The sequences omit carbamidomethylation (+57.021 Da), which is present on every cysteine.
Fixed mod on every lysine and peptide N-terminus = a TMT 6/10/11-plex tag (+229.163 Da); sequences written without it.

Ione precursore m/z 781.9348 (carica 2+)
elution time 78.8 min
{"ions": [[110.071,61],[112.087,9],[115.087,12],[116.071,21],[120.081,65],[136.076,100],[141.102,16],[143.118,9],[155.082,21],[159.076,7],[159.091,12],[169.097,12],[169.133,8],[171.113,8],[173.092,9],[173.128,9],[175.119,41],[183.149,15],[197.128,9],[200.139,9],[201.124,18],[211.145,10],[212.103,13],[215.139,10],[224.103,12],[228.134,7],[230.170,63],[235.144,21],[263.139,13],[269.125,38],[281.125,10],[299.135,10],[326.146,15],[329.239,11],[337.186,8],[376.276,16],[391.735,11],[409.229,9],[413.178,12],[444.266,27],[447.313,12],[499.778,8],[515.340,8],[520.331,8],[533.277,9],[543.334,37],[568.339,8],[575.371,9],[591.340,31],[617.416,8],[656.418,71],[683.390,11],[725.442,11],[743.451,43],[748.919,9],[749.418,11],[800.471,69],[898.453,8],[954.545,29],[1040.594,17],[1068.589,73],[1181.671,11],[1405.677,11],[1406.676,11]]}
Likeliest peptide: VDVISGPGNIYVT (firm)
Elemental formula: C68[13C]4H116N15[15N]O22; Theoretical neutral mass: 1561.8555 Da; Error: -0.3 ppm; Explained intensity: 51%; Backbone bonds with an ion: 9 of 12; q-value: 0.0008; Protein match: Histidinol dehydrogenase (hisD, Q5MZ26); Position in protein: 207-219; Protein's organism: Synechococcus sp.; Termini: one end was not made by the enzyme; Order not shown by the fragments: P7-G8, Y11-T13
Fragment annotation:
136.076  immonium Y
201.124  y2-H2O
212.103  int(GPG)
230.170  intact tag
269.125  int(PGN)
299.135  int(SGPG)
326.146  int(GPGN)
329.239  b1
444.266  b2
515.340  a3
543.334  b3
656.418  b4
725.442  b5-H2O
743.451  b5
800.471  b6
954.545  b8
1040.594  a9
1068.589  b9
1181.671  b10

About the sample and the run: The specimen is from Synechococcus elongatus PCC 7942 = FACHB-805. Proteolysis: trypsin. Acquisition details: instrument Orbitrap Fusion Lumos, fragmentation HCD.